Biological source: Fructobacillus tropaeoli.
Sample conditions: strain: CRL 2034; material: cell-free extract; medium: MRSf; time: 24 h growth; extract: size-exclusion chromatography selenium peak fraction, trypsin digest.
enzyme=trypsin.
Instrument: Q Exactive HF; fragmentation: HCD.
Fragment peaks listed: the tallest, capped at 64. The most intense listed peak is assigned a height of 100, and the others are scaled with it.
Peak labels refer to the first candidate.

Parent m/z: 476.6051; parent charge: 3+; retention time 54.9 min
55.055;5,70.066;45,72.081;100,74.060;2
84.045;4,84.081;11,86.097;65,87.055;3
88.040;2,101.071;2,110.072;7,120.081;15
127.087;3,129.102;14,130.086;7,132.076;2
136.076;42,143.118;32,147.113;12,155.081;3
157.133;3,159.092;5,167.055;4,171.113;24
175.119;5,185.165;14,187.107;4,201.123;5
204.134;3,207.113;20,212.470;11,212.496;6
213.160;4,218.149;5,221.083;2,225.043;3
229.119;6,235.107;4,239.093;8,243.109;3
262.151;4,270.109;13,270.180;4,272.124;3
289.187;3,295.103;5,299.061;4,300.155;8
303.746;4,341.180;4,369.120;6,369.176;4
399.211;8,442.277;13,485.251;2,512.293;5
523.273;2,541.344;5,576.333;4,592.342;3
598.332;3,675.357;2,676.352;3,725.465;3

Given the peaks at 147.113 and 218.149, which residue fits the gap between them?
That is a gap of 71.036, so it matches alanine (A) (residue mass 71.037).

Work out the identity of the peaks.
y1 +K 147.113 | y1^2 74.060 | y2 +A 218.149 | y3 +A 289.187 | y6 +GVF 592.342 | y11^2 523.273 | b2 +VA 171.113 | b3 +V 270.180 | y1-H2O 129.102 | y1-NH3 130.086 | y2-NH3 201.123 | a2 143.118 | int(VI-CO) 185.165 | int(VI) 213.160 | imm(V) 72.081 | imm(K-NH3) 84.081 | imm(L/I) 86.097 | imm(H) 110.072 | imm(F) 120.081

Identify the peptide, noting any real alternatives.
VAVIGSTHAGVFAAK, probability 0.99

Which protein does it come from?
NAD(FAD)-dependent dehydrogenase (FTRO_0010940, A0A3F3GW58), residues 3 to 17 (not unique: other genes encoding it, 1).

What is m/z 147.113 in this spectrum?
Identity of m/z 147.113: y1 - the last residue (K), charge 1+.